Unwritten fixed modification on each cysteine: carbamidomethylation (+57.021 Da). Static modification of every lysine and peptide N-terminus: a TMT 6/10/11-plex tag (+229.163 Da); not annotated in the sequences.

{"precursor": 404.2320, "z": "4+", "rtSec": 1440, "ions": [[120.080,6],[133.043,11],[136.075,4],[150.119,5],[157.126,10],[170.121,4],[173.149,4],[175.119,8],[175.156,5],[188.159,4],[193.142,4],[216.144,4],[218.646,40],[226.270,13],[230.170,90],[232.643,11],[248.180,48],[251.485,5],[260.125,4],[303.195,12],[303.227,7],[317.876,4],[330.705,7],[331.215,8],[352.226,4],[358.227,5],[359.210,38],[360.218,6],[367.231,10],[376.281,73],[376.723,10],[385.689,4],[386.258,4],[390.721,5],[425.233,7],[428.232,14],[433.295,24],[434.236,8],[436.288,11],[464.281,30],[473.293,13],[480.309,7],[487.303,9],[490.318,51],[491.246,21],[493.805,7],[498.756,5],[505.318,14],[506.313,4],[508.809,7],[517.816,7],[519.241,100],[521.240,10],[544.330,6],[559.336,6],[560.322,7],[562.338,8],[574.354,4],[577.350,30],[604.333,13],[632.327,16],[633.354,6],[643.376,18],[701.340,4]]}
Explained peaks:
376.281 → y1
505.318 → y2
367.231 → b1
480.309 → b2
643.376 → b3
390.721 → b4(2+)
434.236 → b5(2+)
498.756 → b6(2+)
487.303 → y2-H2O
425.233 → b5-H2O(2+)
136.075 → immonium Y
230.170 → tag ion
Interpretation: HIYHSELEK (very high)
Mods: only the fixed ones | Molecular formula: C68[13C]8H118N16[15N]2O20 | Calculated mass: 1612.8979 Da | Precursor error: +0.6 ppm | Share of listed intensity explained: 26% | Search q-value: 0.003 | Species: Homo sapiens | Observed mass: 1612.899 Da | Stretches of unproven order: none

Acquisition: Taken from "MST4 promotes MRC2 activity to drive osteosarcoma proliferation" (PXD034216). The material is from Homo sapiens. Experimental condition: strain: SaOS-2; material: osteosarcoma cells; tmt mix: MST4 overexpression and empty vector control, three replicates each. The proteins underwent trypsin digestion. The spectra come from Orbitrap Fusion, and fragmentation was by HCD.